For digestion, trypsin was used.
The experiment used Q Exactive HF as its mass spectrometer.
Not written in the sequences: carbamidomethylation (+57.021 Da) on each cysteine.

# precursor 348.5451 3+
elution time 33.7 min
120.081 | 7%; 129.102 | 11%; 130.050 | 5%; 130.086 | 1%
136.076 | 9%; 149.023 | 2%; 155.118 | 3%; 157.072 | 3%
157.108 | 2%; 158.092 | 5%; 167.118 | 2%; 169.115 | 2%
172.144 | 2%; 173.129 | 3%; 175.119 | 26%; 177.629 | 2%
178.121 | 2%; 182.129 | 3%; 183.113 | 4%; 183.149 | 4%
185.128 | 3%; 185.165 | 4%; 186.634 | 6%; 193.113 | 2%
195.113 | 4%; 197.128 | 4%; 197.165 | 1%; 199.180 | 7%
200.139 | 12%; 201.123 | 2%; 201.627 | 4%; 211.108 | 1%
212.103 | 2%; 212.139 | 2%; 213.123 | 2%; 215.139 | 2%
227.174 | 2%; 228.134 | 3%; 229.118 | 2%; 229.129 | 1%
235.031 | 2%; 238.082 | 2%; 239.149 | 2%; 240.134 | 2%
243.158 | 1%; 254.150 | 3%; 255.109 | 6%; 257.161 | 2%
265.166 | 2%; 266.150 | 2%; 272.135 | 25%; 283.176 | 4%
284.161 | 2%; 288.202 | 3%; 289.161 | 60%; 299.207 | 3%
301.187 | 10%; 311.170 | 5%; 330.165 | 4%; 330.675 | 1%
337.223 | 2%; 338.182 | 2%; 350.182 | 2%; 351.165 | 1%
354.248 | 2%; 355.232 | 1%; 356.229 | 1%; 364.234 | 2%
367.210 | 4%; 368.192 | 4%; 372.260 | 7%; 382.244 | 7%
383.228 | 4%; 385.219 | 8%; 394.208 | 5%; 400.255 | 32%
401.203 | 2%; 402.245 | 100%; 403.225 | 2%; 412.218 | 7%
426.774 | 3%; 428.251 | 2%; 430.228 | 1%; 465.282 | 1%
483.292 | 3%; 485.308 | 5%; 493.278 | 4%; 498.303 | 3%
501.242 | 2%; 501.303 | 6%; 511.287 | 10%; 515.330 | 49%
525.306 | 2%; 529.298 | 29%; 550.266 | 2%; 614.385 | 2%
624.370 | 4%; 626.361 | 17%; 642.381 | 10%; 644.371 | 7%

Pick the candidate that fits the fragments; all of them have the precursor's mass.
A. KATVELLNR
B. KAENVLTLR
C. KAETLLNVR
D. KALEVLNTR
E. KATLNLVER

Choice A (KATVELLNR).

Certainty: 0.99
Identified fragments: {"175.12": "y1+", "289.16": "y2+", "402.25": "y3+", "201.63": "y3++", "515.33": "y4+", "644.37": "y5+", "200.14": "b2+", "301.19": "b3+", "400.26": "b4+", "529.30": "b5+", "642.38": "b6+", "157.11": "y1-H2O+", "158.09": "y1-NH3+", "272.14": "y2-NH3+", "385.22": "y3-NH3+", "193.11": "y3-NH3++", "498.30": "y4-NH3+", "626.36": "y5-H2O+", "182.13": "b2-H2O+", "183.11": "b2-NH3+", "283.18": "b3-H2O+", "284.16": "b3-NH3+", "382.24": "b4-H2O+", "383.23": "b4-NH3+", "511.29": "b5-H2O+", "624.37": "b6-H2O+", "172.14": "a2+", "372.26": "a4+", "501.30": "a5+", "614.39": "a6+", "173.13": "int TV-CO", "199.18": "int LL-CO", "201.12": "int TV", "211.11": "int VE-H2O", "227.17": "int LL", "228.13": "int LN", "229.12": "int VE", "330.17": "int TVE", "401.20": "int ATVE"}